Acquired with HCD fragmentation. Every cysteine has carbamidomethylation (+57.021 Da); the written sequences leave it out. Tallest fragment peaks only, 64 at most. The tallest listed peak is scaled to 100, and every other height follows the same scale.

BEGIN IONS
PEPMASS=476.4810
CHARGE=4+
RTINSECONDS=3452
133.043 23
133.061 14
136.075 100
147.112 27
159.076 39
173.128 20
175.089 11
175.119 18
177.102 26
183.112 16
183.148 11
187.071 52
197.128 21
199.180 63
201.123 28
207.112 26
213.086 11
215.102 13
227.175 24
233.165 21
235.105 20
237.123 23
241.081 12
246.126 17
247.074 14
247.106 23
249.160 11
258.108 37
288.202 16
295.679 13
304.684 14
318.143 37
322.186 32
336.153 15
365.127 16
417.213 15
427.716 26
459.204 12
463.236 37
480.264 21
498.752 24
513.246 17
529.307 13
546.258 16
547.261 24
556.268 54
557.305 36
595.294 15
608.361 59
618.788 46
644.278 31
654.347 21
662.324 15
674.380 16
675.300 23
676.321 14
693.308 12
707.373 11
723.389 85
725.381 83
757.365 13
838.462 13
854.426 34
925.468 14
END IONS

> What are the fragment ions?
136.075 [immonium Y]; 147.112 [y1]; 207.112 [a2]; 235.105 [b2]; 258.108 [DAA internal]; 304.684 [y5(2+)]; 318.143 [b3-H2O]; 336.153 [b3]; 417.213 [b4-H2O]; 427.716 [y7(2+)]; 459.204 [TVEE internal]; 463.236 [y8(2+)]; 498.752 [y9(2+)]; 546.258 [b5-H2O]; 547.261 [y10-H2O(2+)]; 556.268 [y10(2+)]; 608.361 [y5]; 675.300 [b6-H2O]; 693.308 [b6]; 723.389 [y6]; 854.426 [y7]; 925.468 [y8]

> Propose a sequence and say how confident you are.
YATVEEVDAAMN[Deamidated]ARPHK
Confidence in the match: 0.99

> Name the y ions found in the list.
y1, y5, y6, y7, y8, y9 and y10.

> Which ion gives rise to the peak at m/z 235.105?
At m/z 235.105: b2, corresponding to the first 2 residues (YA), charge 1+.

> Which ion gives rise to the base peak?
m/z 136.075 corresponds to immonium Y, i.e. the immonium ion of tyrosine.

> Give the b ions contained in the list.
b2, b3 and b6.